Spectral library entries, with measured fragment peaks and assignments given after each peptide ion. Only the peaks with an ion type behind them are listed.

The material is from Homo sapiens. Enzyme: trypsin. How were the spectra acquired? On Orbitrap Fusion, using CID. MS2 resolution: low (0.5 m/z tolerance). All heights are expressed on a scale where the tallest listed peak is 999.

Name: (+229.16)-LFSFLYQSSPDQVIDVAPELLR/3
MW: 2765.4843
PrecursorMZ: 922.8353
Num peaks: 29
343.3 42 b1
490.3 45 b2
627.4 822 y5
628.3 108 y5 isotope
698.4 832 y6
699.4 319 y6 isotope
724.4 85 b4
725.2 45 b4 isotope
733.3 147 y13++
776.4 47 y14++
797.5 79 y7
820.0 114 y15++
837.5 170 b5
838.5 98 b5 isotope
871.7 711 b13++
912.5 137 y8
985.6 208 b15++
1000.6 266 b6
1001.6 96 b6 isotope
1025.6 251 y9
1035.3 735 b16++
1070.8 999 b17++
1128.7 159 b7
1215.7 89 b8
1216.7 64 b8 isotope
1284.8 30 b9-H2O
1302.8 179 b9
1303.7 142 b9 isotope
1464.9 58 y13
Estimated probability: 99%

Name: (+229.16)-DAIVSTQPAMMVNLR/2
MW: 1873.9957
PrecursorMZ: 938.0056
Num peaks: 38
345.2 548 b1
388.2 120 a2
416.2 633 b2
417.3 119 b2 isotope
501.3 289 y4 or a3
529.3 999 b3
600.4 77 a4
628.4 779 b4
629.3 171 b4 isotope
632.4 146 y5
715.5 358 b5
716.5 84 b5 isotope
816.4 128 b6
834.4 152 y7
835.4 84 y7 isotope
926.6 232 b7-H2O
929.2 598 precursor-H2O++
931.5 723 y8
932.5 223 y8 isotope
944.5 363 b7
945.5 152 b7 isotope
1059.5 181 y9
1160.6 387 y10
1161.6 204 y10 isotope
1243.7 124 b10
1247.6 846 y11
1248.6 694 y11 isotope
1346.7 864 y12
1347.7 564 y12 isotope
1374.7 77 b11
1375.7 59 b11 isotope
1459.9 104 y13
1460.8 103 y13 isotope
1473.8 87 b12
1530.8 194 y14
1531.8 174 y14 isotope
1700.8 76 b14
1701.7 75 b14 isotope
Estimated probability: 99%

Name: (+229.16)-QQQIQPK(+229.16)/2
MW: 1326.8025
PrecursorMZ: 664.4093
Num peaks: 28
358.2 235 b1
376.2 165 y1
377.1 44 y1 isotope
473.3 999 y2
474.3 148 y2 isotope
486.3 138 b2
487.3 27 b2 isotope
583.4 75 y3-H2O
584.4 151 y3-NH3
585.5 77 y3-NH3 isotope
601.4 119 y3
602.4 43 y3 isotope
614.4 313 b3
615.4 84 b3 isotope
655.3 195 precursor-H2O++
714.5 117 y4
715.5 26 y4 isotope
727.5 286 b4
728.4 92 b4 isotope
825.5 35 y5-NH3
827.6 65 a5
842.5 77 y5
843.5 39 y5 isotope
855.5 689 b5
856.5 196 b5 isotope
952.5 36 b6
970.6 169 y6
971.6 62 y6 isotope
Estimated probability: 99%

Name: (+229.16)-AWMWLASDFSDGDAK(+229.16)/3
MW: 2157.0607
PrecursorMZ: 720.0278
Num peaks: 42
301.3 55 b1
376.3 999 y1
447.3 830 y2
448.3 133 y2 isotope
475.9 112 y7-H2O++
484.7 70 y7++
487.3 49 b2
494.9 435 b6++
538.5 122 b7++
562.4 225 y3
563.3 52 y3 isotope
596.0 159 b8++
601.3 86 y4-H2O or b3-NH3
618.4 228 b3
619.4 508 y4
620.4 109 y4 isotope
669.5 884 b9++
704.1 83 b10-H2O++
712.9 201 b10++
734.4 222 y5
735.6 58 y5 isotope
770.7 86 b11++ or y12++
803.4 133 y6-H2O
804.4 385 b4
805.5 145 b4 isotope
821.4 356 y6
822.4 122 y6 isotope
847.5 164 b13-H2O++
856.4 221 b13++
883.1 175 b14-H2O++
892.1 890 b14++
917.6 380 b5
918.5 190 b5 isotope
968.6 88 y7
988.5 457 b6
989.5 239 b6 isotope
1065.5 39 y8-H2O
1075.6 156 b7
1190.6 206 b8
1191.5 115 b8 isotope
1337.7 143 b9
1338.7 112 b9 isotope
Estimated probability: 99%

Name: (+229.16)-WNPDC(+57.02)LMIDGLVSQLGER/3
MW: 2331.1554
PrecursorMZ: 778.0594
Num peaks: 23
304.1 151 y2
361.2 301 y3
474.3 216 y4
530.3 136 b2
584.2 59 y5-H2O
602.4 379 y5
603.3 71 y5 isotope
671.3 89 y6-H2O
689.4 434 y6
690.4 120 y6 isotope
742.2 225 b4
788.5 315 y7
789.4 72 y7 isotope
822.6 999 b12++
866.1 321 b13++
902.4 124 b5
903.5 63 b5 isotope
929.9 84 b14++
958.7 64 y9
986.7 867 b15++
1015.3 486 b16++
1073.7 113 y10
1146.5 114 b7
Estimated probability: 99%

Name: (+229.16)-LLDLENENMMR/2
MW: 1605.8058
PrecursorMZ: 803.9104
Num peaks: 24
315.2 156 a1
343.2 217 b1
456.3 102 b2
551.3 193 y4
571.4 999 b3
572.4 71 b3 isotope
684.5 148 b4
794.5 384 y6
795.6 170 y6 isotope
813.5 122 b5
814.6 46 b5 isotope
923.4 110 y7
1018.5 68 y8-H2O
1036.5 923 y8
1037.5 153 y8 isotope
1056.6 165 b7
1057.5 42 b7 isotope
1134.5 46 y9-NH3
1151.5 251 y9
1152.5 61 y9 isotope
1170.7 137 b8
1264.6 269 y10
1265.6 62 y10 isotope
1301.7 68 b9
Estimated probability: 99%